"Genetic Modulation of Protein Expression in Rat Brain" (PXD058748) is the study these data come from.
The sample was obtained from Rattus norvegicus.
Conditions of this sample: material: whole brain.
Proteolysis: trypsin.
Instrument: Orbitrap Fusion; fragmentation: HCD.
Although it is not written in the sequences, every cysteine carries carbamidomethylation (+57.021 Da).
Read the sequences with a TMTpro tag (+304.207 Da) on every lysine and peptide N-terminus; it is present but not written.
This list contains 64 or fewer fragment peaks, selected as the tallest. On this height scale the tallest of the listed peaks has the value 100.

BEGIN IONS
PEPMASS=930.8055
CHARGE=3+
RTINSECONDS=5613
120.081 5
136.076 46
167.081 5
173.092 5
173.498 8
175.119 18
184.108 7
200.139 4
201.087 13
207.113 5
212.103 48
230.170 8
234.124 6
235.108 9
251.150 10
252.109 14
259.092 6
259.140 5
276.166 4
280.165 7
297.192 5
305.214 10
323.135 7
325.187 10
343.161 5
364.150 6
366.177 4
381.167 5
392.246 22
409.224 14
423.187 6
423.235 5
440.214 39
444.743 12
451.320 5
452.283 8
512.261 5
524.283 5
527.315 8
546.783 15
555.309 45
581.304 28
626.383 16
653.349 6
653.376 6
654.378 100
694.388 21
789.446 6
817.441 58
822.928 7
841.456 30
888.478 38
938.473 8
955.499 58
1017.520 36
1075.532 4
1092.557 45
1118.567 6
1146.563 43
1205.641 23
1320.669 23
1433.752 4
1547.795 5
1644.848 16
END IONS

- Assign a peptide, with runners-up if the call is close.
    SYVYAEEPNIDIHNFLGTFTR: 99%

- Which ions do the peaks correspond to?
  - 120.081: immonium F
- 136.076: immonium Y
- 173.092: internal-AE-CO
- 175.119: y1
- 184.108: internal-PN-CO
- 201.087: internal-AE
- 207.113: internal-YA-CO
- 212.103: internal-PN
- 235.108: internal-YA
- 251.150: internal-IH
- 252.109: internal-HN
- 259.092: internal-EE
- 259.140: y2-NH3
- 276.166: y2
- 305.214: whole tag
- 325.187: internal-PNI
- 343.161: internal-NID
- 364.150: internal-YAE
- 366.177: internal-DIH
- 392.246: b1
- 423.235: y3
- 440.214: internal-PNID
- 512.261: internal-IHNF
- 524.283: y4
- 527.315: a2
- 546.783: y9^2
- 555.309: b2
- 581.304: y5
- 626.383: a3
- 654.378: b3
- 694.388: y6
- 789.446: a4
- 817.441: b4
- 822.928: y14^2
- 841.456: y7
- 888.478: b5
- 938.473: y8-NH3
- 955.499: y8
- 1017.520: b6
- 1075.532: y9-NH3
- 1092.557: y9
- 1118.567: a7
- 1146.563: b7
- 1205.641: y10
- 1320.669: y11
- 1433.752: y12
- 1547.795: y13
- 1644.848: y14

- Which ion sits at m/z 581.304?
  m/z 581.304 = y5; the last 5 residues (GTFTR), charge 1+.

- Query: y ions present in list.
  y1, y2, y3, y4, y5, y6, y7, y8, y9, y10, y11, y12, y13 and y14.